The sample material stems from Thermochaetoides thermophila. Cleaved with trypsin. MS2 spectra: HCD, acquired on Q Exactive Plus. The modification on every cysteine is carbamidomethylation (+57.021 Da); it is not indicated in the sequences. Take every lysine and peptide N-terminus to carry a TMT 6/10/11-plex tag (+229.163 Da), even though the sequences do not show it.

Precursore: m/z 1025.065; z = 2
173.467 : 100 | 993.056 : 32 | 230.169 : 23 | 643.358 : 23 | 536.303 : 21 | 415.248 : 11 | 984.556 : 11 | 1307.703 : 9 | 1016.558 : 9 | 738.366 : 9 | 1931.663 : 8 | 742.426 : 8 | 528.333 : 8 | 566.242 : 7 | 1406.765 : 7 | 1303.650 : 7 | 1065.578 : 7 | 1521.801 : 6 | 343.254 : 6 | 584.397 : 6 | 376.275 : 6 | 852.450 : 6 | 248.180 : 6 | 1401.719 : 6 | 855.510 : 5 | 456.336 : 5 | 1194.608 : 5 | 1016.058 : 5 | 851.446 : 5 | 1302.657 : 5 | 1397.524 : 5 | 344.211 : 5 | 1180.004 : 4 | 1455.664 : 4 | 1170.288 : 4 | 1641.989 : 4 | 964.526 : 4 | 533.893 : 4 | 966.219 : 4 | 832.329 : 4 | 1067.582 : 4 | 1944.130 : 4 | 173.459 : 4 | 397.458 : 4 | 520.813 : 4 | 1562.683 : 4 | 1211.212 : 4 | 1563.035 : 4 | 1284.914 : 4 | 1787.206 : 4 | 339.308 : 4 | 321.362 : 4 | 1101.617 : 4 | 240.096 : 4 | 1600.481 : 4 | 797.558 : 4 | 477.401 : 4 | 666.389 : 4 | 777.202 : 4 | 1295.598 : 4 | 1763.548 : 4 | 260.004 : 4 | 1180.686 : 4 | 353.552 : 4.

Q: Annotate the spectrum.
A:
y1 +K	376.275
y2 +C	536.303
y4 +SD	738.366
y5 +L	851.446
y6 +L	964.526
y7 +T	1065.578
y8 +E	1194.608
y9 +L	1307.703
y10 +V	1406.765
y11 +D	1521.801
b1 +N	344.211
b2 +A	415.248
b3 +I	528.333
b4 +D	643.358
b5 +V	742.426
b6 +L	855.510
b7 +E	984.556
b8-H2O	1067.582
b9-H2O	1180.686
precursor-H2O^2	1016.058
precursor-NH3^2	1016.558
intact tag	230.169

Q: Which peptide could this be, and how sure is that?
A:
- NAIDVLETLLSDCK, 0.99